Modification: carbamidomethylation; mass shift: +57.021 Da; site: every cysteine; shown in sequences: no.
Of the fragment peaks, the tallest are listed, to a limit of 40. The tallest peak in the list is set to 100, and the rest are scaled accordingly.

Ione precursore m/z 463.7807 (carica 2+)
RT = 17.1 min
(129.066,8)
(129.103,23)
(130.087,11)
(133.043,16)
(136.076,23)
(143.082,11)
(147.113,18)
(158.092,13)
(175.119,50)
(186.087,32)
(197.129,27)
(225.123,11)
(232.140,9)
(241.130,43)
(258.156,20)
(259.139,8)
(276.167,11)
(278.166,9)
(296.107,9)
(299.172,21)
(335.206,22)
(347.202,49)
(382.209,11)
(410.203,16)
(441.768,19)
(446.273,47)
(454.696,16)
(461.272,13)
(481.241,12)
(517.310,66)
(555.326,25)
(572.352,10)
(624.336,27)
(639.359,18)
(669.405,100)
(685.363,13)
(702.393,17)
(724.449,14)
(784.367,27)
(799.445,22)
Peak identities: {"y(1) +R": 175.12, "y(5)": 572.35, "y(6) +P": 669.41, "y(6) 2+": 335.21, "b(2) +TR": 258.16, "b(6)": 639.36, "y(1)-NH3": 158.09, "y(5)-NH3": 555.33, "y(5)-NH3 2+": 278.17, "b(2)-NH3": 241.13, "int. PGLN": 382.21}
Call: TRPGLNLR
ID confidence: very high
Formula: C39H71N15O11; Mass error: +1.2 ppm; Bonds covered: 4 of 7; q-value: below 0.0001; Stretches of unproven order: T1-R2, G4-N6

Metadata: The sample was taken from Moorella thermoacetica ATCC 39073. Experimental condition: strain: ATCC 39073. enzyme=trypsin. Mass spectrometer Orbitrap Fusion Lumos, fragmentation HCD.